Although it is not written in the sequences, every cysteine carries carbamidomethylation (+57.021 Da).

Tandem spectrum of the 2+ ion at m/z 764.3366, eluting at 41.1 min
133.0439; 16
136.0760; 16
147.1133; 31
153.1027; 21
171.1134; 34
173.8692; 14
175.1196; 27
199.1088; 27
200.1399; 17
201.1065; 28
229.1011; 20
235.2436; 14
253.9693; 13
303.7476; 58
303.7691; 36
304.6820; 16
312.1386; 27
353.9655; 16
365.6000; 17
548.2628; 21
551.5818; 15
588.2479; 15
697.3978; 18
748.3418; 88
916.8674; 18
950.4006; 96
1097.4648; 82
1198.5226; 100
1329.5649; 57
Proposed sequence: TPMTFSDAENVCR
Match confidence: 99%
Alternative assignments: none
Formula: C62H98N18O23S2; Mass error: +6.1 ppm; Protein: C-type lectin domain-containing protein (LOC102149924, A0A9L0TUC6); Position in protein: 117-129; Organism: Equus caballus; Observed mass: 1526.659 Da; Order taken from the database: T1-P2, S6-D7, A8-E9, N10-C12
Peak annotations:
y1	175.12
y4	548.26
y6	748.34
y8	950.40
y9	1097.46
y10	1198.52
y11	1329.56
b2	199.11
b3-H2O	312.14
a2	171.11
internal PM-CO	201.11
internal PM	229.10
immonium C(cam)	133.04

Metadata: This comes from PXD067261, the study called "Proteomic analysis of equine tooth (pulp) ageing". Species: Equus caballus. Recorded for this sample: material: dental pulp of cheek tooth; extract: guanidine hydrochloride extract. The digesting enzyme was trypsin. Instrument: Q Exactive HF.